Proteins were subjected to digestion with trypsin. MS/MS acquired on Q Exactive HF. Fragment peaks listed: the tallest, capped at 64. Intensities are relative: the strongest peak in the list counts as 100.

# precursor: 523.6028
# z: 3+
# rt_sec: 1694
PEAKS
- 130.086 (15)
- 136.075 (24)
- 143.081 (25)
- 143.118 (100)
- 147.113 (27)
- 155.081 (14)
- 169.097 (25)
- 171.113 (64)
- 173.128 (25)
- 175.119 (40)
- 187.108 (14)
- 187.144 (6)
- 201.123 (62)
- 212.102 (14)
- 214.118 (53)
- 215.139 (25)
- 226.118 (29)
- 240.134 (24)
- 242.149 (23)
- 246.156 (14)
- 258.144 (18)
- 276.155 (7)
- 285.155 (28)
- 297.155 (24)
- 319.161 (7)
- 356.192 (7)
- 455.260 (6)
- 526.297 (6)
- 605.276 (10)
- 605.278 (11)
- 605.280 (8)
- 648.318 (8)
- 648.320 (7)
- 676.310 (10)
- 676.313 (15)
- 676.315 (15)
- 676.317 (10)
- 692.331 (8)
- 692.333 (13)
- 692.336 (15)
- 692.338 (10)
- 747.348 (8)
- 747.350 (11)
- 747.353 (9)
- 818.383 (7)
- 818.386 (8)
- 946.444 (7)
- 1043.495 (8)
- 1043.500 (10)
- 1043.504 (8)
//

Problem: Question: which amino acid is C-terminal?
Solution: Residue: lysine (K).

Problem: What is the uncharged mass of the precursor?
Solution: From (m/z − 1.00728) × 3 we get 1567.787 Da.

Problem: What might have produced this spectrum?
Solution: AVAAAAAPGAAAAAEEEK - 99%

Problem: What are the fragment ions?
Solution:
- y1-NH3, 130.086
- a2, 143.118
- y1, 147.113
- b2, 171.113
- int. AAA, 214.118
- int. APG, 226.118
- int. AAP, 240.134
- b3, 242.149
- y2-H2O, 258.144
- y2, 276.155
- int. AAAA, 285.155
- int. AAPG, 297.155
- b6, 455.260
- b7, 526.297
- y5, 605.278
- y6, 676.315
- y7, 747.353
- y8, 818.386
- y10, 946.444
- y11, 1043.500